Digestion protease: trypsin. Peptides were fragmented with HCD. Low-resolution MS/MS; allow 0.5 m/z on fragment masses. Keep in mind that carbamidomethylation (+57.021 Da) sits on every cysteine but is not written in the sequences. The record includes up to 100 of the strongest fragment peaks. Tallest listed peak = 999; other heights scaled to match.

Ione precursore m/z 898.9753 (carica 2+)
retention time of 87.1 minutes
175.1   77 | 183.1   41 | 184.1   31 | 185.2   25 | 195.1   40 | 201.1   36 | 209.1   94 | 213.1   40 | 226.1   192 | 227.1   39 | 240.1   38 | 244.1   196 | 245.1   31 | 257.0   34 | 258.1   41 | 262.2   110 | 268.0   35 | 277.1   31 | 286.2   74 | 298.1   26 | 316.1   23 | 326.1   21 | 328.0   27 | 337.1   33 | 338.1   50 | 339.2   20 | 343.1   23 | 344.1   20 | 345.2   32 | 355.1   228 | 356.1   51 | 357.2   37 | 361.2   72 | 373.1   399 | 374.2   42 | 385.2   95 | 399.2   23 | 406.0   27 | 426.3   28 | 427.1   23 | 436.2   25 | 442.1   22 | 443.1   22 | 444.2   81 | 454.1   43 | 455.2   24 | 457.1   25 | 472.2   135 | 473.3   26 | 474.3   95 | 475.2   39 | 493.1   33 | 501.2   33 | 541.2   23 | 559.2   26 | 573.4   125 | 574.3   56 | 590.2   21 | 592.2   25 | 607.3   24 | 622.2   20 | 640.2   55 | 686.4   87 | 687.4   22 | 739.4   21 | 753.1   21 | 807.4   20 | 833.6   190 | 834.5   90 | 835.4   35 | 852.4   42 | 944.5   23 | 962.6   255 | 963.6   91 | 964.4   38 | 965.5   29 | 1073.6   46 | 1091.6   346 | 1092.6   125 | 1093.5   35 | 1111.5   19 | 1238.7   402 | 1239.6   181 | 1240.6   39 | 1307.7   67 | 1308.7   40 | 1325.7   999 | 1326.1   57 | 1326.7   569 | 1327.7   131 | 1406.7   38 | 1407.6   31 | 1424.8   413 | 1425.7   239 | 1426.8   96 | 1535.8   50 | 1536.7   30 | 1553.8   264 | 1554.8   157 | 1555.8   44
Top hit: DKEVSFEEFIVLVSR (99%)
PTMs: none; Elemental formula: C82H129N19O26; Monoisotopic mass: 1795.9356 Da; Precursor error: +0.2 ppm; Backbone bonds with an ion: 13 of 14; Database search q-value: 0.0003; Stretches of unproven order: D1-K2
Peak annotations:
175.1 → y1
262.2 → y2
361.2 → y3
474.3 → y4
573.4 → y5
686.4 → y6
833.6 → y7
962.6 → y8
1091.6 → y9
1238.7 → y10
1325.7 → y11
1424.8 → y12
1553.8 → y13
244.1 → b2
373.1 → b3
472.2 → b4
559.2 → b5
964.4 → b8
1111.5 → b9
343.1 → y3-H2O
944.5 → y8-H2O
1073.6 → y9-H2O
1307.7 → y11-H2O
1406.7 → y12-H2O
226.1 → b2-H2O
355.1 → b3-H2O
454.1 → b4-H2O
541.2 → b5-H2O
345.2 → a3
444.2 → a4
807.4 → a7
374.2 → b3 iso1
473.3 → b4 iso1
475.2 → y4 iso1
574.3 → y5 iso1
687.4 → y6 iso1
834.5 → y7 iso1
963.6 → y8 iso1
965.5 → b8 iso1
1092.6 → y9 iso1
1239.6 → y10 iso1
1407.6 → y12-H2O iso1
1425.7 → y12 iso1
1554.8 → y13 iso1